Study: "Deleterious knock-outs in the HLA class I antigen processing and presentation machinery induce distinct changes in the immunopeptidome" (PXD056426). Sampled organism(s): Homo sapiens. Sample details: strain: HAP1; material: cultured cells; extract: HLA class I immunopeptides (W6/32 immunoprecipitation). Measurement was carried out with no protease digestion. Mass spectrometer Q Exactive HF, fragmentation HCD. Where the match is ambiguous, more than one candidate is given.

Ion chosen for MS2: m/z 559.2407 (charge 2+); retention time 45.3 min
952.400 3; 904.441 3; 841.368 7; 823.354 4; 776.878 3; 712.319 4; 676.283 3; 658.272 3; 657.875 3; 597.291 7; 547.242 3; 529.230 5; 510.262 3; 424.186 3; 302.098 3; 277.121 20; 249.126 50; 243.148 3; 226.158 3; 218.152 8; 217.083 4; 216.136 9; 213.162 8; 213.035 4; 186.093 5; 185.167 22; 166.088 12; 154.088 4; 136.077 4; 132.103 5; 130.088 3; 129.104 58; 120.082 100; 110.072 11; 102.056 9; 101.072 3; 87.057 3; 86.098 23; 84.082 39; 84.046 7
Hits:
- FEEDSKSEF: 90%
Chemical formula: C49H68N10O20 | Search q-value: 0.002 | Protein's organism: Homo sapiens | Order taken from the database: F1-E2, K6-S7
Peak annotations: 166.09: y1 | 510.26: y4 | 597.29: y5 | 712.32: y6 | 841.37: y7 | 277.12: b2 | 823.35: b7 | 952.40: b8 | 249.13: a2 | 216.14: int(SK) | 217.08: int(SE) | 84.05: imm E-H2O | 84.08: imm K-NH3 | 102.06: imm E | 120.08: imm F